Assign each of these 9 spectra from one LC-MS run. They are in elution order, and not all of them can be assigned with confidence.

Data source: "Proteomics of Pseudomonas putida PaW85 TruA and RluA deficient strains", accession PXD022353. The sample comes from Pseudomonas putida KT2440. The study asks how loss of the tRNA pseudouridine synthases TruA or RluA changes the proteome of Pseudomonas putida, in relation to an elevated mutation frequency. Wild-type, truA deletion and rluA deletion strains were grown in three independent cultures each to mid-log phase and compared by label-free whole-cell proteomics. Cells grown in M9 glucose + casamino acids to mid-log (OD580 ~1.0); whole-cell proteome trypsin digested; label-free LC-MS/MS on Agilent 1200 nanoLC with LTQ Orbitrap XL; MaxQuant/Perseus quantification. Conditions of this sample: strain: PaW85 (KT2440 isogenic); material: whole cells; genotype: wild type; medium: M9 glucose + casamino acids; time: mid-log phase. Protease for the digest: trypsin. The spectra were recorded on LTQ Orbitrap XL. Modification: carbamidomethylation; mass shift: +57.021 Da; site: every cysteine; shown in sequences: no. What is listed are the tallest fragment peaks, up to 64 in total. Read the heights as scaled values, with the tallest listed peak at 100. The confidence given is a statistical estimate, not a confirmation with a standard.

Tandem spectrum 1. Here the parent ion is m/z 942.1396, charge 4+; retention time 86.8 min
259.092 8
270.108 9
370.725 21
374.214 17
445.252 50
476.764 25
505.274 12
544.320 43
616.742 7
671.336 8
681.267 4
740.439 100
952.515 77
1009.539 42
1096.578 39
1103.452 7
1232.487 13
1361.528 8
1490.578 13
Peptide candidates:
1) AAAAKEESDDDEEESESGDDEEEAESGPDPVVAAQR isolated at M+2 | very likely, 90%
Modifications: none
Matched intensity: 100%
Bond coverage: 12 of 35
Neutral mass: 3764.529 Da (M+2 peak)
Matched peaks:
  374.214 y(3)
  445.252 y(4)
  544.320 y(5)
  740.439 y(7)
  370.725 y(7)^2
  952.515 y(9)
  476.764 y(9)^2
  1009.539 y(10)
  505.274 y(10)^2
  1096.578 y(11)
  671.336 b(7)
  1103.452 b(11)
  1232.487 b(12)
  616.742 b(12)^2
  1361.528 b(13)
  681.267 b(13)^2
  1490.578 b(14)
  259.092 int EE
  270.108 int GPD

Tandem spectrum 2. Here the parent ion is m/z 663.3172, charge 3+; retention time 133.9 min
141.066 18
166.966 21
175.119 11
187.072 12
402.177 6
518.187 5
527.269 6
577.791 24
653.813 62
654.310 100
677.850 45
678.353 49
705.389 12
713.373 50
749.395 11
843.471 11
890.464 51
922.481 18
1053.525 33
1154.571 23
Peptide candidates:
1) ADDNFASLTYGQTSDKVR | very likely, 90%
Modifications: none
Matched intensity: 56%
Bond coverage: 8 of 17
Neutral mass: 1986.930 Da
Matched peaks:
  175.119 y(1)
  705.389 y(6)
  890.464 y(8)
  1053.525 y(9)
  527.269 y(9)^2
  1154.571 y(10)
  577.791 y(10)^2
  677.850 y(12)^2
  713.373 y(13)^2
  187.072 b(2)
  678.353 y(12)^2 iso1

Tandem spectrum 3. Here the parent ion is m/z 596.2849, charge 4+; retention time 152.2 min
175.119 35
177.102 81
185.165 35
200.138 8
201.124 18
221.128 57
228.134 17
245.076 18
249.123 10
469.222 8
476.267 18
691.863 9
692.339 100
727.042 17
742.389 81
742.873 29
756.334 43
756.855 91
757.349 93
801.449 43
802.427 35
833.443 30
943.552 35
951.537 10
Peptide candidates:
1) RAVVCNIGHFDNEIDTAFM[+15.9949]R isolated at M+1 | likely, 65%
Neutral mass: 2381.110 Da (M+1 peak)
Matched peaks:
  175.119 y(1)
  469.222 y(3)
  756.334 y(6)
  692.339 b(12)^2
  756.855 b(13)^2

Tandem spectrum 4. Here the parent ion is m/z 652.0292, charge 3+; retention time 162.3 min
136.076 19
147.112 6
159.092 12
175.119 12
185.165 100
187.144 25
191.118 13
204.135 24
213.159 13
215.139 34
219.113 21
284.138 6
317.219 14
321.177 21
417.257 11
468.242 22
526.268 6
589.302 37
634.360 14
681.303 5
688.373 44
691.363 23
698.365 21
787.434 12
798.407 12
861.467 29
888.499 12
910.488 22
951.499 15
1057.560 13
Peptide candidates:
1) GGRIFTFTALTVVGDGKGR isolated at M+2 | very likely, 90%
Modifications: none
Matched intensity: 23%
Bond coverage: 7 of 18
Neutral mass: 1953.066 Da (M+2 peak)
Matched peaks:
  175.119 y(1)
  417.257 y(4)
  589.302 y(6)
  688.373 y(7)
  787.434 y(8)
  888.499 y(9)
  951.499 b(9)

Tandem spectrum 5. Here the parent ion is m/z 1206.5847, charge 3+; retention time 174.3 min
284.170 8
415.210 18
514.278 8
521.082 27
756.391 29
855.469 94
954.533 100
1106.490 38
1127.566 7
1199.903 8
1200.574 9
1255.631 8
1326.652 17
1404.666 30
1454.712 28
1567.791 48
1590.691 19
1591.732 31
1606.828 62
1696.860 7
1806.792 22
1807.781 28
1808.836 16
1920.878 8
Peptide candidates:
1) IRDNGSLVVGDEAQIQLDTGEAQVDNAEYVMHK isolated at M+3 | likely, 80%
2) IRDNGSLVVGDEAQIQ[+0.9840]LDTGEAQVDNAEYVMHK isolated at M+2 | long shot, 5%
Neutral mass: 3616.732 Da (M+3 peak)
Matched peaks for the leading candidate:
  284.170 y(2)
  415.210 y(3)
  514.278 y(4)
  1106.490 y(9)
  1404.666 y(12)
  1590.691 y(14)
  1806.792 y(16)
  756.391 b(7)
  855.469 b(8)
  954.533 b(9)
  1255.631 b(12)
  1326.652 b(13)
  1454.712 b(14)
  1567.791 b(15)
  1199.903 p-NH3^3
  1807.781 y(16) iso1

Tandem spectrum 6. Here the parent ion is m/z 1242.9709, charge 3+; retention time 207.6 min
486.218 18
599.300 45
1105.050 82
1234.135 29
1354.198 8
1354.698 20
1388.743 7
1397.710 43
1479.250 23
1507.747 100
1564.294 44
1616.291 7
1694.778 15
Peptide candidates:
1) ADVEALLGYSGALSDFTFSAGKHPALHPGQTAVIER isolated at M+1 | toss-up, 60%
Neutral mass: 3725.891 Da (M+1 peak)
Matched peaks:
  1388.743 y(13)
  1354.198 y(26)^2
  1397.710 y(27)^2
  1479.250 y(28)^2
  1507.747 y(29)^2
  1564.294 y(30)^2
  486.218 b(5)
  599.300 b(6)
  1354.698 y(26)^2 iso1

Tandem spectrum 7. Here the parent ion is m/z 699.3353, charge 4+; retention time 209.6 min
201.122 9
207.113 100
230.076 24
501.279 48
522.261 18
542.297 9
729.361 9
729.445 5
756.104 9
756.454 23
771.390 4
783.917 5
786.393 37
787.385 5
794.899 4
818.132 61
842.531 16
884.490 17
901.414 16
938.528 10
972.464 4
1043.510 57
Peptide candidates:
1) NMITGAAQM[+15.9949]DGAILVCSAADGPMPQTR isolated at M+2 | toss-up, 60%
2) NM[+15.9949]ITGAAQMDGAILVCSAADGPMPQTR isolated at M+2 | long shot, 25%
Neutral mass: 2793.312 Da (M+2 peak)
Matched peaks for the leading candidate:
  501.279 y(4)
  729.361 y(6)
  786.393 y(7)
  901.414 y(8)
  972.464 y(9)
  1043.510 y(10)
  522.261 y(10)^2
  787.385 b(8)

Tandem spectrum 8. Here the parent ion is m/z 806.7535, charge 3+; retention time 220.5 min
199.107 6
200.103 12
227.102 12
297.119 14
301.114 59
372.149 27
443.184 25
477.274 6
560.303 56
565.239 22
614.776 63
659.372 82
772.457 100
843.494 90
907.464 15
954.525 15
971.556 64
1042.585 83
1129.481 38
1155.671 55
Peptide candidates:
1) ANDAAGDGTTTATVLAQSIVNEGLK isolated at M+1 | very likely, 90%
Modifications: none
Matched intensity: 47%
Bond coverage: 6 of 24
Neutral mass: 2417.239 Da (M+1 peak)
Matched peaks:
  560.303 y(5)
  659.372 y(6)
  772.457 y(7)
  301.114 b(3)
  372.149 b(4)
  443.184 b(5)
  1129.481 b(13)-H2O
  200.103 int AQ

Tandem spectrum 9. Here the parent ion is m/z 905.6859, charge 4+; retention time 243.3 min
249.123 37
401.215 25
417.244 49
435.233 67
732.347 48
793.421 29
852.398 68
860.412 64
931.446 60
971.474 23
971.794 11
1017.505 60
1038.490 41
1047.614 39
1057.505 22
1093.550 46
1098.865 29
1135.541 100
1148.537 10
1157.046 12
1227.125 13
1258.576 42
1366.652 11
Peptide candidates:
1) HAIACDLAWGYCDLANKPAELLGFAQDAEELR isolated at M+2 | very likely, 85%
Modifications: only the fixed ones
Matched intensity: 53%
Bond coverage: 9 of 31
Neutral mass: 3618.714 Da (M+2 peak)
Matched peaks:
  417.244 y(3)
  732.347 y(6)
  860.412 y(7)
  931.446 y(8)
  1135.541 y(10)
  852.398 b(8)
  1038.490 b(9)
  1258.576 b(11)
  1148.537 b(31)^3